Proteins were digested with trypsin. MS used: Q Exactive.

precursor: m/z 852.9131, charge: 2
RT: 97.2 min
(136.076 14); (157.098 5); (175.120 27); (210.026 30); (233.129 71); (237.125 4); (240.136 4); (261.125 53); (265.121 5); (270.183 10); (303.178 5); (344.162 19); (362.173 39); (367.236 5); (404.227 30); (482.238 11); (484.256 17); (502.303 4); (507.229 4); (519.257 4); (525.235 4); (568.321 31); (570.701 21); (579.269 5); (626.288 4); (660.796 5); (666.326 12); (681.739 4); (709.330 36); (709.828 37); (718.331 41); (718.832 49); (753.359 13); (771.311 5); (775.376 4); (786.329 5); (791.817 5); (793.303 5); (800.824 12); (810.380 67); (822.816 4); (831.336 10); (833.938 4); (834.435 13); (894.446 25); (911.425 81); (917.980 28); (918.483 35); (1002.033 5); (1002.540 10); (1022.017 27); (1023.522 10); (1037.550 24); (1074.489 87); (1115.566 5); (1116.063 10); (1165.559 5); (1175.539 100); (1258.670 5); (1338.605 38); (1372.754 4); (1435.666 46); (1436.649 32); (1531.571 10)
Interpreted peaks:
136.076,Y immonium
157.098,b2
175.120,y1
233.129,internal PY-CO
237.125,internal YT-CO
261.125,internal PY
265.121,internal YT
270.183,b3
303.178,y3
344.162,internal PYT-H2O
362.173,internal PYT
367.236,b4
404.227,y4
519.257,y5
525.235,internal PYTY
579.269,y11-H2O++
626.288,internal PYTYT
660.796,y12-H2O++
666.326,y6
709.330,y13-H2O++
709.828,y13-NH3++
718.331,y13++
718.832,y13++ isotope
753.359,y7
810.380,y8
911.425,y9
1074.489,y10
1175.539,y11
1338.605,y12
1435.666,y13
Possible peptides:
* VGLPYTYTGSFDTAGR | very high, 99%
Molecular formula: C77H113N19O25 | Calculated monoisotopic mass: 1703.8155 Da | Explained intensity: 68% | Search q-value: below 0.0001